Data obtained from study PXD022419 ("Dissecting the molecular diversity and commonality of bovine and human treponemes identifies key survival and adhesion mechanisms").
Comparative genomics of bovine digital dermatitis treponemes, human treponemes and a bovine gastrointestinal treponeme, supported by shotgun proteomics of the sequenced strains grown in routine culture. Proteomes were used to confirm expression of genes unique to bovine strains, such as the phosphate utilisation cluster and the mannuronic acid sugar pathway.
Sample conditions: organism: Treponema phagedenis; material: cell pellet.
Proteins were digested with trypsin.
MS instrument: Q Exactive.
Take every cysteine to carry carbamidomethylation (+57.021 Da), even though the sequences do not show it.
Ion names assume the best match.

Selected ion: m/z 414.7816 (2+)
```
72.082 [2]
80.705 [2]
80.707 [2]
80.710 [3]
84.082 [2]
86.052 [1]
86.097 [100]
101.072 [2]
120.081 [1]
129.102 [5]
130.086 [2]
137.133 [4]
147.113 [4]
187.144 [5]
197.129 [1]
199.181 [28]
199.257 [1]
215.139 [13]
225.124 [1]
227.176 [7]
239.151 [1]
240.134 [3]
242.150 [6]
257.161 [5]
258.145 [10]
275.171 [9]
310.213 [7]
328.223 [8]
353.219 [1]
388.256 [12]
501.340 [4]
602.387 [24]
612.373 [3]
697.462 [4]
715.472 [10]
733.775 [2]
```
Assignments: 147.113 y1 +K, 275.171 y2 +Q, 388.256 y3 +L, 501.340 y4 +L, 602.387 y5 +T, 715.472 y6 +L, 227.176 b2 +IL, 328.223 b3 +T, 129.102 y1-H2O, 130.086 y1-NH3, 257.161 y2-H2O, 258.145 y2-NH3, 697.462 y6-H2O, 310.213 b3-H2O, 199.181 a2, 187.144 int(LT-CO), 197.129 int(LT-H2O), 215.139 int(LT), 242.150 int(LQ), 84.082 Imm-K-NH3, 86.097 Imm-L/I, 101.072 Imm-Q
Matches: {"ILTLLQK": 0.98}
Modifications: none | Mass error: +0.7 ppm | Explained intensity: 91% | Bonds covered: 6 of 6 | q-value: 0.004 | Precursor neutral mass: 827.549 Da | Residues whose order the peaks leave open: none